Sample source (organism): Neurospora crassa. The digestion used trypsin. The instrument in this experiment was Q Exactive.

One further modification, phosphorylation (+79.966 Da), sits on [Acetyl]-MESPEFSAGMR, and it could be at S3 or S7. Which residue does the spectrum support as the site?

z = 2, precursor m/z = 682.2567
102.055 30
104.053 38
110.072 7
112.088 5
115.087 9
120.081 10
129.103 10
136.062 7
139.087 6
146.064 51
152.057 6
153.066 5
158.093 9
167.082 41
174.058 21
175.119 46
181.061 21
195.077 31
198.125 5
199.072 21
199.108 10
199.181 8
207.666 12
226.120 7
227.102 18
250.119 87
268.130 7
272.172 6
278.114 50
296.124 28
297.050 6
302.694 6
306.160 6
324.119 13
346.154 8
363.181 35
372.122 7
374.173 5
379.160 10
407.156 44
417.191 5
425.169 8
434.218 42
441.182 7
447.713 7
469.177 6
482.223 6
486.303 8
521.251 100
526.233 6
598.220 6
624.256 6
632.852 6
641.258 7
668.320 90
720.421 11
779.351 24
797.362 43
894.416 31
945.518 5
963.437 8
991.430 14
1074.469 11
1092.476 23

It is S3, and not S7, that fits y5 at 521.251, y6 at 668.320 and y7 at 797.362. The modified site is S3, giving [Acetyl]-MES[Phospho]PEFSAGMR.

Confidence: high
Peak labels: 102.06 -> immonium E, 104.05 -> immonium M, 112.09 -> immonium R-NH3, 120.08 -> immonium F, 146.06 -> a1, 158.09 -> y1-NH3, 174.06 -> b1, 175.12 -> y1, 199.11 -> int PE-CO, 227.10 -> int PE, 297.05 -> int ES[Phospho], 306.16 -> y2, 346.15 -> y3-NH3, 363.18 -> y3, 372.12 -> b3-H3PO4, 374.17 -> int PEF, 417.19 -> y4-NH3, 434.22 -> y4, 447.71 -> y8++, 469.18 -> b4-H3PO4, 482.22 -> y9-H3PO4++, 521.25 -> y5, 598.22 -> b5-H3PO4, 668.32 -> y6, 779.35 -> y7-H2O, 797.36 -> y7, 894.42 -> y8, 963.44 -> y9-H3PO4, 1092.48 -> y10-H3PO4